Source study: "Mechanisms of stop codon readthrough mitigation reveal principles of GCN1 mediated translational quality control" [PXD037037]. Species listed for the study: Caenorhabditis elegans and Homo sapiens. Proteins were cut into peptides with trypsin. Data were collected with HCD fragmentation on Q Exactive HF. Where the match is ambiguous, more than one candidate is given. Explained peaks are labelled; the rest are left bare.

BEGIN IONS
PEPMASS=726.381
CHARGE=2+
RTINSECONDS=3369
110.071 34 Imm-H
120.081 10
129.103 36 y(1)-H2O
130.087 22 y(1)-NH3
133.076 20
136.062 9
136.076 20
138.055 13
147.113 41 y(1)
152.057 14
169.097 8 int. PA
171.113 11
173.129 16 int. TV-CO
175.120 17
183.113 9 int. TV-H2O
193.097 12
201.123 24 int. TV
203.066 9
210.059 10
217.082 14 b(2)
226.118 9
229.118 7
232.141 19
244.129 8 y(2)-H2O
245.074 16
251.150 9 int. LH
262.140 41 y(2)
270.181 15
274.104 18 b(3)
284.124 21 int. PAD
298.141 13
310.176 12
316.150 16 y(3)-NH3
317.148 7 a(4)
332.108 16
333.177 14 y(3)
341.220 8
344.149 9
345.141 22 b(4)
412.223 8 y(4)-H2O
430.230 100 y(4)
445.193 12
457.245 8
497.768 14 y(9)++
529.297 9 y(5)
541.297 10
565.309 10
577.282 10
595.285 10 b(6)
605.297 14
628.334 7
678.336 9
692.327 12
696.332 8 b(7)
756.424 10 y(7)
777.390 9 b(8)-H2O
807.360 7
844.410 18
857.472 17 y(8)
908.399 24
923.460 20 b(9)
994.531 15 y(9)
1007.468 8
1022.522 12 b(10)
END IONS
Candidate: TDGALHTVQVPADK - confident
Modified residues: none
Monoisotopic mass: 1450.7416 Da
Share of listed intensity explained: 59%
Bonds covered: 11 of 13
From protein: VWFA domain-containing protein (vwa-8, Q19346)
Organism: Caenorhabditis elegans
Observed mass: 1450.747 Da
Residues the ladder does not order: T1-D2, V8-Q9